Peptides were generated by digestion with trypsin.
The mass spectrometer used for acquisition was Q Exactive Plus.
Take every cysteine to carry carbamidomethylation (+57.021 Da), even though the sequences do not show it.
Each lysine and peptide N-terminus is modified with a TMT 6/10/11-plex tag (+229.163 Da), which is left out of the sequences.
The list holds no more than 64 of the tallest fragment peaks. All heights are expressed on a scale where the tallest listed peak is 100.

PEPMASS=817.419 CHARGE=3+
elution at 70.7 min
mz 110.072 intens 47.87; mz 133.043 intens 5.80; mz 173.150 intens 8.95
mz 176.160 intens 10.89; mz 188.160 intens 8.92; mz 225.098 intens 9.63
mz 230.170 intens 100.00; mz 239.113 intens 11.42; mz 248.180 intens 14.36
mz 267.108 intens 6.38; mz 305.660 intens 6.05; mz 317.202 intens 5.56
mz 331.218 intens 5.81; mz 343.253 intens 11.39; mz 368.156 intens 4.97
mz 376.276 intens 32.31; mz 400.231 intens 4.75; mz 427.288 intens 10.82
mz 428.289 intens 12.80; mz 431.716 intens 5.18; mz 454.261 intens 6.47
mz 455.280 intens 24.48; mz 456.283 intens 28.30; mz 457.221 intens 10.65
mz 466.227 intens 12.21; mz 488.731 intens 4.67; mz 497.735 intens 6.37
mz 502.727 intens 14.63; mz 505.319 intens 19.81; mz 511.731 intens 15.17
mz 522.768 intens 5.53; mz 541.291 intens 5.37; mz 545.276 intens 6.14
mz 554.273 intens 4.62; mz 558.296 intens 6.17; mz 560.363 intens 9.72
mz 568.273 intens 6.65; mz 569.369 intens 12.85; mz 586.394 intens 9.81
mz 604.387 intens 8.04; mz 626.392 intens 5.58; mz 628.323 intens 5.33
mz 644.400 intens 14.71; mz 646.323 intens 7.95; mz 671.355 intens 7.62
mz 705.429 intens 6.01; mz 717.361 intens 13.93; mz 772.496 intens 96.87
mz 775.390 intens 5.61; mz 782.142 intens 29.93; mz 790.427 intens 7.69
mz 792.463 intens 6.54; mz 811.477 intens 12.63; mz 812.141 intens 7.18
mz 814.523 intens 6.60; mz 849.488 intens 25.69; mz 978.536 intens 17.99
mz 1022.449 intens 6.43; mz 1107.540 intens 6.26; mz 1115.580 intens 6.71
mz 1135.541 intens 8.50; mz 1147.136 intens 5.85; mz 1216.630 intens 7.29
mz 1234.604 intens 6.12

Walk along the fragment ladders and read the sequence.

Precursor: m/z 817.419; charge: 3+; neutral mass: 2449.235 Da.

y ladder, read from the C-terminal end, beginning with water plus a proton (19.018):
y1 376.276: +357.258 = K(+229.16)
y2 505.319: +129.043 = E
y3 604.387: +99.068 = V
y4 705.429: +101.042 = T
y5 792.463: +87.034 = S
y6 849.488: +57.025 = G
y7 978.536: +129.048 = E
y8 1115.580: +137.044 = H
y9 1216.630: +101.050 = T
Final y -> MH+: 1233.61 = an open gap

Reading from the N-terminal end, the b series starts at a proton (1.007):
b1 317.202: +316.195 = S with the terminal +229.16
b2 454.261: +137.059 = H
b3 541.291: +87.030 = S
b4 628.323: +87.032 = S
b5 775.390: +147.067 = F
b7 1022.449: +247.059 = tentatively C(+57.02) + S, order unknown
b8 1135.541: +113.092 = L/I
b9 1234.604: +99.063 = V

Reading, N- to C-terminus: SHSSF{247.059}LVTHEGSTVEK (unresolved stretches are given as masses). Read L as L or I.

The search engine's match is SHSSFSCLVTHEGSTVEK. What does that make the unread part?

The gap of 247.059 is SC[Carbamidomethyl], calculated 247.063.
The peptide's calculated mass is 2449.231 Da.

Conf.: confident, 99%
Annotated peaks: 110.072 [Imm-H], 133.043 [Imm-C(cam)], 230.170 [tag ion], 305.660 [b4-H2O++], 317.202 [b1+], 368.156 [internal THE], 376.276 [y1+], 431.716 [b6++], 454.261 [b2+], 502.727 [b7-H2O++], 505.319 [y2+], 511.731 [b7++], 541.291 [b3+], 558.296 [y8++], 568.273 [b8++], 604.387 [y3+], 628.323 [b4+], 705.429 [y4+], 775.390 [b5+], 792.463 [y5+], 849.488 [y6+], 978.536 [y7+], 1022.449 [b7+], 1107.540 [a8+], 1115.580 [y8+], 1135.541 [b8+], 1216.630 [y9+], 1234.604 [b9+]